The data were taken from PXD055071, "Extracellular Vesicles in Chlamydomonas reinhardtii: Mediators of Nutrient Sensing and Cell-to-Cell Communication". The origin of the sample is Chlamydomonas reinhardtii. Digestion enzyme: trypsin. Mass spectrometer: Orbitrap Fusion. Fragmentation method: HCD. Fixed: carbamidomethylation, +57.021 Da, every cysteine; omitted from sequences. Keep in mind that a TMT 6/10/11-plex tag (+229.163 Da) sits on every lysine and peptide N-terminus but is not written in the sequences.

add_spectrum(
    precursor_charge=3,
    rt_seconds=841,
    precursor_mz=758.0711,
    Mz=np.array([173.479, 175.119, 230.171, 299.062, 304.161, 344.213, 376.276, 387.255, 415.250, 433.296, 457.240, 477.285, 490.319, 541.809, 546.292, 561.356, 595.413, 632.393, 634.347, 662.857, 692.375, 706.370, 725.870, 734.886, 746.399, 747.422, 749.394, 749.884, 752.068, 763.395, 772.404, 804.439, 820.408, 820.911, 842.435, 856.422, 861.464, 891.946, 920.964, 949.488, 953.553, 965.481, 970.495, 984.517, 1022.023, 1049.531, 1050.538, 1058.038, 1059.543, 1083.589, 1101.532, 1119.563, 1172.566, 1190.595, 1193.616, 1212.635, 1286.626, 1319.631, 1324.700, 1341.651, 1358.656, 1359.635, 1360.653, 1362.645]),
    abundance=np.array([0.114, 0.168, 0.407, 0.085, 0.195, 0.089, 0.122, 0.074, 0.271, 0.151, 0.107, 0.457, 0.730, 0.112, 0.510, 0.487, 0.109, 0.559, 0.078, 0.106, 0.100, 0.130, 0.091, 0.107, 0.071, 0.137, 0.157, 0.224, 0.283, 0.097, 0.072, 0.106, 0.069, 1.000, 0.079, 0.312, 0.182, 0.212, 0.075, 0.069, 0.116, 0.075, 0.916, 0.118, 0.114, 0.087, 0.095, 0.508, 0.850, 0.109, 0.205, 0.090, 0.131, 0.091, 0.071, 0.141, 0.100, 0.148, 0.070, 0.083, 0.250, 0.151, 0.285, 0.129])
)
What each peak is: 230.171 (tag ion), 376.276 (y1), 433.296 (y2), 477.285 (b6(2+)), 490.319 (y3), 541.809 (b7(2+)), 561.356 (y4), 595.413 (b3-17), 632.393 (y5), 634.347 (b10(2+)), 662.857 (b11(2+)), 706.370 (b12(2+)), 725.870 (b13-18(2+)), 734.886 (b13(2+)), 747.422 (y6), 752.068 (precursor-18(3+)), 763.395 (b14(2+)), 804.439 (y7), 820.911 (b15(2+)), 856.422 (b16(2+)), 861.464 (y8), 891.946 (b17(2+)), 953.553 (b6), 965.481 (y19(2+)), 1119.563 (y12), 1190.595 (y13), 1319.631 (y14), 1324.700 (b11)
First choice: LIRPEDEAGGGSGGDAAGGK
Estimated confidence: 99%
Alternative assignments: none in contention
Modifications: only the fixed ones | Elemental formula: C89[13C]8H160N26[15N]2O34 | Monoisotopic mass: 2271.1861 Da | Mass error: +2.4 ppm | Share of listed intensity explained: 49% | Backbone bonds with an ion: 14 of 19 | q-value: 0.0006 | Protein: Uncharacterized protein (CHLRE_13g583300v5, A0A2K3D0I3) | Location: 26-45 | Organism: Chlamydomonas reinhardtii | Measured neutral mass: 2271.191 Da
Another precursor seems to contribute: NAMPGAAAAVEER [z=2] - 175.119 (y1), 304.161 (y2), 415.250 (b2), 546.292 (b3), 842.435 (b7), 970.495 (y10), 984.517 (b9), 1083.589 (b10), 1101.532 (y11), 1172.566 (y12)